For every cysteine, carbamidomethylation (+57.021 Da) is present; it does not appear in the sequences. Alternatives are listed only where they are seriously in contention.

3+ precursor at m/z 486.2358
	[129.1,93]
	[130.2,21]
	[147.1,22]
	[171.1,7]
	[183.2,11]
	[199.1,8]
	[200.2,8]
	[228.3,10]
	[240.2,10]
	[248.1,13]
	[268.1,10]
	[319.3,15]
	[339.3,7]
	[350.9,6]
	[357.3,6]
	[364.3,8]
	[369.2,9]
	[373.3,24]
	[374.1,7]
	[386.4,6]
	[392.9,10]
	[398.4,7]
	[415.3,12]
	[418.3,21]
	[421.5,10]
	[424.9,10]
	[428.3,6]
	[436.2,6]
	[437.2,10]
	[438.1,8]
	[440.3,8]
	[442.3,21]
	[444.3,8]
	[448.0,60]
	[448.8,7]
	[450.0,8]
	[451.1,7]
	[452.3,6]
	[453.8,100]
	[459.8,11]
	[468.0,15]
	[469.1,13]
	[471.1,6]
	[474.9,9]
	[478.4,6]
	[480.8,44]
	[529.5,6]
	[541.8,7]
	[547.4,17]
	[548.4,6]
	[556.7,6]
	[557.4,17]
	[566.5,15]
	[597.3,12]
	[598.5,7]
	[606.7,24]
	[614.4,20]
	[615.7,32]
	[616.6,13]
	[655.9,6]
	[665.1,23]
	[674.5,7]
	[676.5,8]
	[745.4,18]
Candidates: {"KVEEKS(ph)EEVATK": "very strong, 99%"}
Modifications: phosphorylation on S6; Calculated mass: 1455.6858 Da; Precursor mass error: -0.2 ppm; Share of listed intensity explained: 45%; Cleavages seen: 10 of 11; Source protein: Neurofilament medium polypeptide (NEFM, P07197); Protein positions: 587-598
Explained peaks:
* 147.1 = y(1)
* 248.1 = y(2)
* 319.3 = y(3)
* 418.3 = y(4)
* 547.4 = y(5)
* 676.5 = y(6)
* 615.7 = y(10)++
* 665.1 = y(11)++
* 357.3 = b(3)
* 614.4 = b(5)
* 129.1 = y(1)-H2O
* 373.3 = y(7)-H3PO4++
* 566.5 = y(10)-H3PO4++
* 597.3 = b(5)-NH3
* 471.1 = b(8)-H3PO4++
* 200.2 = a(2)
* 453.8 = precursor-H3PO4+++
* 548.4 = y(5) isotope

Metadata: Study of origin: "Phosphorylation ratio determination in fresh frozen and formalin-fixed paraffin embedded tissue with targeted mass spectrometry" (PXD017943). The material is from Homo sapiens. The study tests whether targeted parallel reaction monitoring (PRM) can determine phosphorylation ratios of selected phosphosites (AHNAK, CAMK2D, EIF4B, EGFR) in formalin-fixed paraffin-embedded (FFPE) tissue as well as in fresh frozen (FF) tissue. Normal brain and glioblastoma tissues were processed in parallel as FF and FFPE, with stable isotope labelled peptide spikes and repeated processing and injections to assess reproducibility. Recorded for this sample: material: fresh frozen brain tissue; clinical group: normal brain. Mass spectrometer: Orbitrap Fusion Lumos. Fragment masses are of low resolution, good to about 0.5 m/z.